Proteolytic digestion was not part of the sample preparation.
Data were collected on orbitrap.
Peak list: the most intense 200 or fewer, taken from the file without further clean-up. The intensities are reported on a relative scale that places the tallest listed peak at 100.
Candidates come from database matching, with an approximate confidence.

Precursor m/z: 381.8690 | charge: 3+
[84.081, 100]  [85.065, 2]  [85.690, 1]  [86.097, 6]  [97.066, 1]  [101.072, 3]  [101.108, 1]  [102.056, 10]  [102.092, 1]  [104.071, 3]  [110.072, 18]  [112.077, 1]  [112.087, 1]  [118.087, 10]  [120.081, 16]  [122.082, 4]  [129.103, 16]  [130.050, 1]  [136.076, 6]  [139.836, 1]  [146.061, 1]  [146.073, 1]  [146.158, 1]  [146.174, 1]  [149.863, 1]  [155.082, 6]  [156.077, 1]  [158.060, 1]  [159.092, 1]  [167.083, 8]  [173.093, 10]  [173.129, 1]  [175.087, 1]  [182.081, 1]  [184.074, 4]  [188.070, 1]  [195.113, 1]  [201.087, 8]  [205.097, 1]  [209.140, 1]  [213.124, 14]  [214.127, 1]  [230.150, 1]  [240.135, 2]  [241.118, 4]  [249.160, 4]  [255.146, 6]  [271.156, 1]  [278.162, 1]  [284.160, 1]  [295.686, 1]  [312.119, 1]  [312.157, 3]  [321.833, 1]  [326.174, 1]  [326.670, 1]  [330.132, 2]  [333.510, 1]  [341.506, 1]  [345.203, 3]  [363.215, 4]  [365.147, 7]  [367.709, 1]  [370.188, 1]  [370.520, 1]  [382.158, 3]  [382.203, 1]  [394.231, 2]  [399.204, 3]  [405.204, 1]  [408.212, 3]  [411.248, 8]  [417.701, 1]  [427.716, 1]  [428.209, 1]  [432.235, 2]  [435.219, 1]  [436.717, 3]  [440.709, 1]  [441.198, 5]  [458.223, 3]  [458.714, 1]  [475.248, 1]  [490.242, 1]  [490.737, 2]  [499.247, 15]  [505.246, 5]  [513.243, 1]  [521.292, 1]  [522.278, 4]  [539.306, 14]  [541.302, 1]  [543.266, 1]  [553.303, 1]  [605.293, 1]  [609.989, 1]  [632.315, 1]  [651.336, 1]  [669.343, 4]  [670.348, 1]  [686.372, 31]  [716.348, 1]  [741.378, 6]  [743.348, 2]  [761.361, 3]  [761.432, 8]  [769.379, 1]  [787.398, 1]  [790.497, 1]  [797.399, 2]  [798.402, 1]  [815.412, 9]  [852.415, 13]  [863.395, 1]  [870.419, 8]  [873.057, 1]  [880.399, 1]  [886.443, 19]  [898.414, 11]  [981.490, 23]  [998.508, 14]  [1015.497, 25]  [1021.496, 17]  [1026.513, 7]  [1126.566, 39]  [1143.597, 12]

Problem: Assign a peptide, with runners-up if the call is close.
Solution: KEAEFQRHV
Match confidence: near certain

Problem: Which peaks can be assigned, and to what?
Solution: 84.081 imm K-NH3 | 101.072 imm Q | 101.108 a1+ | 102.056 imm E | 110.072 imm H | 112.087 imm R-NH3 | 118.087 y1+ | 120.081 imm F | 230.150 a2+ | 240.135 b2-H2O+ | 241.118 b2-NH3+ | 255.146 y2+ | 312.119 int(EAE-H2O) | 312.157 b3-NH3+ | 330.132 int(EAE) | 399.204 y6-H2O++ | 408.212 y6++ | 411.248 y3+ | 432.235 int(FQR) | 435.219 y7-NH3++ | 436.717 b7-NH3++ | 441.198 b4-NH3+ | 458.223 b4+ | 499.247 y8-H2O++ | 505.246 b8-NH3++ | 521.292 y4-H2O+ | 522.278 y4-NH3+ | 539.306 y4+ | 605.293 b5+ | 669.343 y5-NH3+ | 670.348 y5-NH3+ M+1 | 686.372 y5+ | 797.399 y6-H2O+ | 798.402 y6-H2O+ M+1 | 815.412 y6+ | 886.443 y7+ | 1015.497 y8+ | 1026.513 b8+ | 1143.597 parent+

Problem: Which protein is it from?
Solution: Treslin (TICRR, Q7Z2Z1), residues 425 to 433.